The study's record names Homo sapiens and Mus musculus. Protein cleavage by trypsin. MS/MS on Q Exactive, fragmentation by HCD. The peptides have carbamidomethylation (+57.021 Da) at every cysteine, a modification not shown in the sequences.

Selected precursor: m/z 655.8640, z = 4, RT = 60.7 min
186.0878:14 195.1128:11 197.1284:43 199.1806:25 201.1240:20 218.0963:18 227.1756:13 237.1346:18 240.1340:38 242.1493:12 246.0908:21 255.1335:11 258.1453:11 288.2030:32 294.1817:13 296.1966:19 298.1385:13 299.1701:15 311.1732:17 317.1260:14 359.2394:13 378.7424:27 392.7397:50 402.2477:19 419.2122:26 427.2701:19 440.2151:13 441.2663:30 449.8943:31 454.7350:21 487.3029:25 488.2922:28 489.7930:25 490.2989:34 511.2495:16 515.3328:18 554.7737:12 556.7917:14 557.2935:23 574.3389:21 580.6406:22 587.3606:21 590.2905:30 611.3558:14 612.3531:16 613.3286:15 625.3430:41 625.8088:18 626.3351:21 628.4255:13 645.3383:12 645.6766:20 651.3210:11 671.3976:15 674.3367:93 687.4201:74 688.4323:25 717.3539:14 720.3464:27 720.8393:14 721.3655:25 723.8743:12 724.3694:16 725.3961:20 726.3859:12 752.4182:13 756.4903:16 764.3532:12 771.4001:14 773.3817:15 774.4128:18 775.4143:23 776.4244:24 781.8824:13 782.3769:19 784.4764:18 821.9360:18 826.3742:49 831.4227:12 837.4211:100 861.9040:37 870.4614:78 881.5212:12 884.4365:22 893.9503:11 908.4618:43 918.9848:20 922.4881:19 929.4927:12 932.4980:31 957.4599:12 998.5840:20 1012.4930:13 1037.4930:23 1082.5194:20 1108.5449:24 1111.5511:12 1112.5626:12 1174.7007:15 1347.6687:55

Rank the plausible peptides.
FKGQLLPPPPVVPAAAEAPDHAELR, 99%

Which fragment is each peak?
288.2030 → y2
625.3430 → y5
837.4211 → y7
419.2122 → y7(2+)
908.4618 → y8
454.7350 → y8(2+)
1037.4930 → y9
1108.5449 → y10
554.7737 → y10(2+)
590.2905 → y11(2+)
625.8088 → y12(2+)
1347.6687 → y13
674.3367 → y13(2+)
449.8943 → y13(3+)
723.8743 → y14(2+)
821.9360 → y16(2+)
870.4614 → y17(2+)
580.6406 → y17(3+)
918.9848 → y18(2+)
645.3383 → y19(3+)
574.3389 → b5
687.4201 → b6
784.4764 → b7
392.7397 → b7(2+)
881.5212 → b8
441.2663 → b8(2+)
489.7930 → b9(2+)
1174.7007 → b11
186.0878 → internal GQ
195.1128 → internal PP
197.1284 → internal PV
199.1806 → internal LL-CO
227.1756 → internal LL
240.1340 → internal PAA
242.1493 → internal QL
294.1817 → internal PPV
296.1966 → internal PVV
298.1385 → internal EAP
299.1701 → internal GQL
311.1732 → internal PAAA
427.2701 → internal KGQL
440.2151 → internal PAAAE
511.2495 → internal PAAAEA
587.3606 → internal PPPPVV
645.6766 → y19(3+) M+1
724.3694 → y14(2+) M+1